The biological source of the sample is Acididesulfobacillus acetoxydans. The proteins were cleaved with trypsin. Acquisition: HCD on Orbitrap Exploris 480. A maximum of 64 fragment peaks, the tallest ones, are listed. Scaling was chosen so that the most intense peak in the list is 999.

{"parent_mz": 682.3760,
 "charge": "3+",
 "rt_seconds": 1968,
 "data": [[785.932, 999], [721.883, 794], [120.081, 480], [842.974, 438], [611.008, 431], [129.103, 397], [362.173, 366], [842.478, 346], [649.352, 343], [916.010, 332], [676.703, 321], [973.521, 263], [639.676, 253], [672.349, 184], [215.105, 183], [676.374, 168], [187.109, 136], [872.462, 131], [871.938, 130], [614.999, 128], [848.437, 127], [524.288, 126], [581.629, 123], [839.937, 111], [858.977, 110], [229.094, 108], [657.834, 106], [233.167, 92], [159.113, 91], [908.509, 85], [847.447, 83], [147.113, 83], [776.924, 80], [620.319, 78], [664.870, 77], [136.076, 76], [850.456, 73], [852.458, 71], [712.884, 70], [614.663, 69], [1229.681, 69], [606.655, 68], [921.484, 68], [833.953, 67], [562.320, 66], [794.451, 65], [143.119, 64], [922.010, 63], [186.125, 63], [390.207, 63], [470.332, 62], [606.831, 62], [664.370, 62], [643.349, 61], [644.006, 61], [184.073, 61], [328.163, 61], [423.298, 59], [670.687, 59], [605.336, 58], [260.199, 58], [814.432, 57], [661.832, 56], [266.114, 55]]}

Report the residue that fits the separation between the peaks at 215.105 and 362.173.
Difference 147.068, in line with phenylalanine (F) (residue mass 147.068).

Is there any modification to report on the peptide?
No, none to report.

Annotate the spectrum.
y1 +K at 147.11, y7 at 814.43, y10^2 +ERL at 606.83, y11^2 +M at 672.35, y12^2 +V at 721.88, y13^2 +K at 785.93, y14^2 +L at 842.48, y15^2 +F at 916.01, y15^3 at 611.01, y16^2 +D at 973.52, y16^3 at 649.35, b2 +VD at 215.11, b3 +F at 362.17, b15^2 at 921.48, y1-18 at 129.10, y2-18 at 186.13, y12-18^2 at 712.88, y13-18^2 at 776.92, y14-17^2 at 833.95, a2 at 187.11, p-18^3 at 676.37, p-17^3 at 676.70, F immonium at 120.08, y14^2 isotope at 842.97

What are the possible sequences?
{"VDFLKVMERLQNRPDGK": "99%"}